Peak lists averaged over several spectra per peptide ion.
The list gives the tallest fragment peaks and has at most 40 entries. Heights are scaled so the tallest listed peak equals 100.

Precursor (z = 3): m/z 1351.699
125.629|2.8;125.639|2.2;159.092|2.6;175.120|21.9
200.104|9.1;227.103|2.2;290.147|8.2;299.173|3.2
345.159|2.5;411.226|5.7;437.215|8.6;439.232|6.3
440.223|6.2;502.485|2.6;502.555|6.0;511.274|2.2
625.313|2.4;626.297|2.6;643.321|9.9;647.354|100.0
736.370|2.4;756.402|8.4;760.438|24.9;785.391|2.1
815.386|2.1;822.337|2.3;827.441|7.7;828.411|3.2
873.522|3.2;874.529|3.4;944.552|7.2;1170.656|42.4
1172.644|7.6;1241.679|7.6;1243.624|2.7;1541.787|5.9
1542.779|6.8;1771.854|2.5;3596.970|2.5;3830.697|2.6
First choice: AQVSAWIASDDVQVVLITGGTGLTEGDQAPEALLPLFDR (very likely, 90%)
Molecular formula: C180H286N46O60; Share of listed intensity explained: 85%; Bonds covered: 15 of 38; Order taken from the database: A1-Q2, S4-W6, S9-E25, G26-Q28, P30-E31, P35-L36
Interpreted peaks:
175.120 y1 +R
290.147 y2 +D
437.215 y3 +F
647.354 y5 +PL
760.438 y6 +L
873.522 y7 +L
944.552 y8 +A
1170.656 y10 +PE
1241.679 y11 +A
1541.787 y14 +GDQ
200.104 b2 +AQ
299.173 b3 +V
643.321 b6 +SAW
756.402 b7 +I
827.441 b8 +A
439.232 b5-H2O
625.313 b6-H2O
626.297 b6-NH3
227.103 internal PE
345.159 internal SAW
411.226 internal PEAL
159.092 imm. W
874.529 y7 M+1
1542.779 y14 M+1

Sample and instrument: The sample was sourced from Escherichia coli. Fragmentation used: HCD.